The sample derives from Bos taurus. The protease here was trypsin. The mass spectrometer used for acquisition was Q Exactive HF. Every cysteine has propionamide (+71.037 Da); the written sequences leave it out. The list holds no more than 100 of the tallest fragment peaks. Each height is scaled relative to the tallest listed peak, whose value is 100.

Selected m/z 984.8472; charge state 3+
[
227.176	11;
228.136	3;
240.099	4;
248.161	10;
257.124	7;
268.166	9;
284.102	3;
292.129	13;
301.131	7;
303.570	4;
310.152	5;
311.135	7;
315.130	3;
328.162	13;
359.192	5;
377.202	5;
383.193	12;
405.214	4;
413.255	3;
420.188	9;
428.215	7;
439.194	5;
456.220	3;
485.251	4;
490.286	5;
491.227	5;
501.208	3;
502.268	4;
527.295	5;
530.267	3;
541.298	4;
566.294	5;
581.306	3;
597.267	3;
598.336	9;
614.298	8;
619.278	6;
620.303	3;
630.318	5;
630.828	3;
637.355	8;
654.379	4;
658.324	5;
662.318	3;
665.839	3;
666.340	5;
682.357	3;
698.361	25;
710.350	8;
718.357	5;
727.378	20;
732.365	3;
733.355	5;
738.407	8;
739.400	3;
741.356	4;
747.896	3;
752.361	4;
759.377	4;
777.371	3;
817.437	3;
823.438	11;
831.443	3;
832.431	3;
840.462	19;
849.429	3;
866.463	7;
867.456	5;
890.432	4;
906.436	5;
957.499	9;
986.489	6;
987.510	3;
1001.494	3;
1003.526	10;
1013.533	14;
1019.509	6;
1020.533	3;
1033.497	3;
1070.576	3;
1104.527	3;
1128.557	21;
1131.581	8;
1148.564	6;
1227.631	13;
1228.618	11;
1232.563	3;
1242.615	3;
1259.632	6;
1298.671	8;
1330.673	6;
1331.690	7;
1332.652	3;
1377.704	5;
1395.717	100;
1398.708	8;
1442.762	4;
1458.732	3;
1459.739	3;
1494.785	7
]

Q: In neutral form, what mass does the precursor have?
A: The value is 2951.520 Da, the product of (m/z − 1.00728) and 3.

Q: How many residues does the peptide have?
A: 25 residues long.

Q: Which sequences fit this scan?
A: ILWNAEIYQQAQVPAVDFQTFLETK, probability 99%

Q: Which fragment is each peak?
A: 227.176 -> b2, 228.136 -> int QV, 248.161 -> y2, 257.124 -> int QQ, 268.166 -> int VPA, 292.129 -> int YQ, 301.131 -> int WN, 315.130 -> int NAE, 328.162 -> int QQA, 359.192 -> y3-H2O, 377.202 -> y3, 383.193 -> int PAVD, 405.214 -> int IYQ, 413.255 -> b3, 420.188 -> int YQQ, 428.215 -> int NAEI, 456.220 -> int QQAQ, 485.251 -> int LWNA, 490.286 -> y4, 491.227 -> int YQQA, 501.208 -> int WNAE, 527.295 -> b4, 581.306 -> b5-NH3, 598.336 -> b5, 637.355 -> y5, 658.324 -> int PAVDFQ, 698.361 -> y12²⁺, 710.350 -> b6-NH3, 727.378 -> b6, 738.407 -> y6, 747.896 -> y13²⁺, 823.438 -> b7-NH3, 840.462 -> b7, 849.429 -> y7-NH3, 866.463 -> y7, 986.489 -> b8-NH3, 1003.526 -> b8, 1013.533 -> y8, 1128.557 -> y9, 1131.581 -> b9, 1227.631 -> y10, 1242.615 -> b10-NH3, 1259.632 -> b10, 1298.671 -> y11, 1330.673 -> b11, 1377.704 -> y12-H2O, 1395.717 -> y12, 1458.732 -> b12, 1459.739 -> b12 isotope, 1494.785 -> y13

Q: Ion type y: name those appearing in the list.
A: y2, y3, y4, y5, y6, y7, y8, y9, y10, y11, y12 and y13.